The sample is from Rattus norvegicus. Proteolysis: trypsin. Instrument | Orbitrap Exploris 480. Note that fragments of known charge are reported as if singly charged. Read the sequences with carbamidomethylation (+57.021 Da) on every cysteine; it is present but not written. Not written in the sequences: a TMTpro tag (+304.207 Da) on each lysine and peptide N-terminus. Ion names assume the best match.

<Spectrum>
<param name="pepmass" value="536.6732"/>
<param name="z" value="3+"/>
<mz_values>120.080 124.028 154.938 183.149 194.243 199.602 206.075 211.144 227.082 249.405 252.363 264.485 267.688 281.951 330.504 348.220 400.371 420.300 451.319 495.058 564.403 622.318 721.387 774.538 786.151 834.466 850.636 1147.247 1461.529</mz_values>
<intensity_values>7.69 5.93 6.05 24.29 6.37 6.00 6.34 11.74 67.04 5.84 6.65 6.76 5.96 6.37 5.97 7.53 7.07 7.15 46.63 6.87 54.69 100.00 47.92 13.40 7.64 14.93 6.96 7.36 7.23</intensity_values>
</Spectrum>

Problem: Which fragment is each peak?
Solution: [(451.319, "y(1)+"), (564.403, "y(2)+"), (774.538, "y(4)+"), (622.318, "b(3)+"), (721.387, "b(4)+"), (834.466, "b(5)+"), (183.149, "int. LP-CO"), (211.144, "int. LP")]

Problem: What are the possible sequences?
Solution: AMDVLPILK
Conf.: 0.99

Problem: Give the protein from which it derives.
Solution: Triple functional domain protein (Trio, F1M0Z1), residues 62 to 70.